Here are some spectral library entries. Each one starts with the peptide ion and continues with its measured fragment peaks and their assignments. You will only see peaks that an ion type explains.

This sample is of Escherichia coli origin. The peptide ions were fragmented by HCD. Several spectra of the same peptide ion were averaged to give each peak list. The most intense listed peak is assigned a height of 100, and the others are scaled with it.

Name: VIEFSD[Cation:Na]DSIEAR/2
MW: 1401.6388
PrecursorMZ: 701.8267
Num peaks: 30
102.0550 8 immonium E
112.0870 14 immonium R-NH3
120.0810 41 immonium F
158.0925 15 y1-NH3
173.1283 6 SI-CO internal
175.1190 100 y1
185.1650 58 a2
201.1230 10 SI internal
213.1600 40 b2
215.1393 7 IE-CO internal
243.1338 5 IE internal
246.1563 72 y2
342.2021 9 b3
375.1997 6 y3
531.2269 6 y9 2+
575.3160 24 y5
652.2905 7 y11 2+
690.3438 12 y6
692.8236 14 p-H2O 2+
713.3112 15 b6
828.3370 21 b7
897.3618 5 b8-H2O
915.3715 5 b8
1044.4270 6 y9-NH3
1129.5007 22 a10
1130.4865 15 a10 isotope
1157.4957 19 b10
1173.4612 9 y10-NH3
1200.5405 12 a11
1228.5436 7 b11
Confidence: almost certain, 99%

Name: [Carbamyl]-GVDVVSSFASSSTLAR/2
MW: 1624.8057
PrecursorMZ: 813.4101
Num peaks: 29
120.0811 7 immonium F
172.1076 3 a2
175.1192 15 y1
187.1077 8 VS internal
200.1030 18 b2
215.1025 10 VD internal
246.1558 9 y2
287.1339 3 a3
314.1715 4 VDV internal
315.1298 100 b3
359.2378 4 y3
386.2036 23 a4
414.1982 84 b4
460.2884 6 y4
513.2668 29 b5
547.3218 7 y5
582.2900 4 b6-H2O
600.2975 6 b6
634.3515 12 y6
669.3193 3 b7-H2O
721.3835 25 y7
792.4204 35 y8
816.3881 3 b8-H2O
939.4893 22 y9
1026.5212 23 y10
1095.5480 5 y11-H2O
1113.5529 64 y11
1194.6068 4 y12-H2O
1212.6211 38 y12
Confidence: almost certain, 99%